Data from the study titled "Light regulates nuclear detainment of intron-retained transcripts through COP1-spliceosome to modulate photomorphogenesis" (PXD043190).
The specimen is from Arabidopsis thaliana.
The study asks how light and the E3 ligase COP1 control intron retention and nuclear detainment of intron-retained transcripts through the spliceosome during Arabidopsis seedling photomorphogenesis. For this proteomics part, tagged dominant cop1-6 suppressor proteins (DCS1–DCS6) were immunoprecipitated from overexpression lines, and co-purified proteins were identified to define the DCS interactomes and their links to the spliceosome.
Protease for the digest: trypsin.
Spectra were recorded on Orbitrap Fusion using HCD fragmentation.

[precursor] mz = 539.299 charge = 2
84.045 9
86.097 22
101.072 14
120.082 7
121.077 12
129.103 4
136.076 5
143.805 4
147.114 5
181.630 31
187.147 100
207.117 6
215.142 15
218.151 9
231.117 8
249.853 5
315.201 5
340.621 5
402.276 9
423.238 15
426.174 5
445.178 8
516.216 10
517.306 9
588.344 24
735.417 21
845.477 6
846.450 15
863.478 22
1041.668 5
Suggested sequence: TIQFADALAK, high, 99%
Mods: none
Chemical formula: C49H80N12O15
Monoisotopic mass: 1076.5866 Da
Bond coverage: 7 of 9
Order not shown by the fragments: T1-I2, A7-L8
Interpreted peaks:
- imm. Q-NH3, 84.045
- imm. L/I, 86.097
- imm. Q, 101.072
- imm. F, 120.082
- y1-H2O, 129.103
- y1, 147.114
- a2, 187.147
- b2, 215.142
- y2, 218.151
- a3, 315.201
- y4, 402.276
- y8-H2O++, 423.238
- y5, 517.306
- y6, 588.344
- y7, 735.417
- y8-H2O, 845.477
- y8-NH3, 846.450
- y8, 863.478